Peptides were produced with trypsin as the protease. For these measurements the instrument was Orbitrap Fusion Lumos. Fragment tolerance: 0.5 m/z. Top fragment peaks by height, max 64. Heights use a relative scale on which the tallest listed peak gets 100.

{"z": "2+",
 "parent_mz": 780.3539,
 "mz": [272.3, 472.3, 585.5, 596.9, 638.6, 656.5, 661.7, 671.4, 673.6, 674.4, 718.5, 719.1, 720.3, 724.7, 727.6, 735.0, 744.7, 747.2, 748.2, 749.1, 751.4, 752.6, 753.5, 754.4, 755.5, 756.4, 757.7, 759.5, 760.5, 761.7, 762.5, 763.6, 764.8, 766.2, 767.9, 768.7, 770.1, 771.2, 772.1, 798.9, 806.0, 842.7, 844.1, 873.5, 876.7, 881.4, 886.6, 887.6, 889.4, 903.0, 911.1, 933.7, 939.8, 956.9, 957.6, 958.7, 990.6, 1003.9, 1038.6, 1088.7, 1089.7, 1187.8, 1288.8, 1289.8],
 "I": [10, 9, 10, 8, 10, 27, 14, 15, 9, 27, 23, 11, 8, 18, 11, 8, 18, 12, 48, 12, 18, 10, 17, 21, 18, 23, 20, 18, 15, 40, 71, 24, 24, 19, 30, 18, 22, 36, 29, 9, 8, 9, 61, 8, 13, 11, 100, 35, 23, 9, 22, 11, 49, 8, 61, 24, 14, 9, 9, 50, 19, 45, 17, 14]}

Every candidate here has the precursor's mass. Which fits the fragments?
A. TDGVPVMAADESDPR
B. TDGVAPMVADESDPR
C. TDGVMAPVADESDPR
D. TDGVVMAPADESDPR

TDGVVMAPADESDPR, listed as D. Counting the matched b and y ions gives 7 for A, 7 for B, 7 for C and 11 for D.

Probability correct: 0.99
Matched peaks: y2 (272.3), b5 (472.3), b6-H2O or y5-H2O (585.5), b7-H2O (656.5), b7 (674.4), y6 (718.5), b8-H2O (753.5), precursor-H2O++ (771.2), b9 (842.7), y8 (886.6), y8 isotope (887.6), y9 (957.6), y9 isotope (958.7), y10 (1088.7), y10 isotope (1089.7), y11 (1187.8), b13 (1288.8), b13 isotope (1289.8)